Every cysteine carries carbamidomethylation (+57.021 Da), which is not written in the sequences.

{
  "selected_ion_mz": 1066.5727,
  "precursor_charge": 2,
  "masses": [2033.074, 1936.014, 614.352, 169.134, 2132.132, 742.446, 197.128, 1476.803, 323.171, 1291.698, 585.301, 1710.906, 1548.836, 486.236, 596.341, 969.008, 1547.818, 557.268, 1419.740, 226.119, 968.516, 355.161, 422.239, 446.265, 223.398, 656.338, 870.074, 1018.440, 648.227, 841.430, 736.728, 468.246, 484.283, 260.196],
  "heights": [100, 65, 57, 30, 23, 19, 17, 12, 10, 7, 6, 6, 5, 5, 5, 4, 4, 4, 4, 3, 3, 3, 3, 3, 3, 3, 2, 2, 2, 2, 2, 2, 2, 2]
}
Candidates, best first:
  VPPQYAGQSYSVIKPAGELK | 99%
Mods: none
Molecular formula: C98H154N24O29
Calculated monoisotopic mass: 2131.1314 Da
Precursor mass error: -0.2 ppm
Share of listed intensity explained: 92%
Backbone bonds with an ion: 10 of 19
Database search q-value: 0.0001
Protein: Putative ribosome maturation protein SDO1 (NVIE_000230, A0A060HKU3)
Residues: 169-188
Protein's organism: Nitrososphaera viennensis
Observed mass: 2131.131 Da
Stretches of unproven order: P3-Q4, G7-Q8, S9-I13, P15-A16, G17-E18, L19-K20
Peak identities: 260.20 is y2 | 446.27 is y4 | 614.35 is y6 | 742.45 is y7 | 1476.80 is y14 | 1547.82 is y15 | 1710.91 is y16 | 1936.01 is y18 | 968.52 is y18++ | 2033.07 is y19 | 197.13 is b2 | 422.24 is b4 | 585.30 is b5 | 656.34 is b6 | 841.43 is b8 | 596.34 is y6-H2O | 169.13 is a2 | 2132.13 is parent | 226.12 is internal-PQ | 323.17 is internal-PPQ | 355.16 is internal-PAGE | 468.25 is internal-PAGEL | 486.24 is internal-PPQY | 557.27 is internal-PPQYA

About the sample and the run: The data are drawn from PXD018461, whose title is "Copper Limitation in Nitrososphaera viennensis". The specimen is from Nitrososphaera viennensis EN76. Proteins were subjected to digestion with trypsin. Analysis was carried out on Q Exactive Plus. The peak lists were processed by MaxQuant, which moves fragments of known charge to their 1+ m/z.